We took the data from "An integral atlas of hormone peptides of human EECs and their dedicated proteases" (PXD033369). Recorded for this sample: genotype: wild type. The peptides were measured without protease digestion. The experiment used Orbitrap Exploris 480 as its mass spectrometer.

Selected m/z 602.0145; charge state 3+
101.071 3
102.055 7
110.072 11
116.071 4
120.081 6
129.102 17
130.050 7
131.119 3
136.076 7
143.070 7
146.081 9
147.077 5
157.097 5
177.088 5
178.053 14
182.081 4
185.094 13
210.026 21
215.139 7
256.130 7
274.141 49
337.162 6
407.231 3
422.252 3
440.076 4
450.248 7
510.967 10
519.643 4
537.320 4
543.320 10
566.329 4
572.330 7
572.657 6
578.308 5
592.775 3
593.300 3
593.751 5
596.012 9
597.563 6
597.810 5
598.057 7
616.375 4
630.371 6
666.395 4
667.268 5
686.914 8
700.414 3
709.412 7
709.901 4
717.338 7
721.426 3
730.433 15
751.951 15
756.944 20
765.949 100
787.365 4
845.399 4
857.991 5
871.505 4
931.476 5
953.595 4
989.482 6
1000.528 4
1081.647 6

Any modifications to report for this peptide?
No, nothing to report.

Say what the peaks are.
177.088 y2; 274.141 y3; 337.162 b4; 450.248 b5; 578.308 b6; 630.371 b13 2+; 686.914 b14 2+; 730.433 b15 2+; 765.949 b16 2+; 857.991 b18 2+; 256.130 y3-H2O; 721.426 b15-H2O 2+; 756.944 b16-H2O 2+; 101.071 a2; 422.252 a5; 596.012 precursor-H2O 3+; 157.097 int PS-CO; 185.094 int PS; 110.072 immonium H

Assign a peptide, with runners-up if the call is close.
AGAHLQGGAKRVIISAPSA - 99%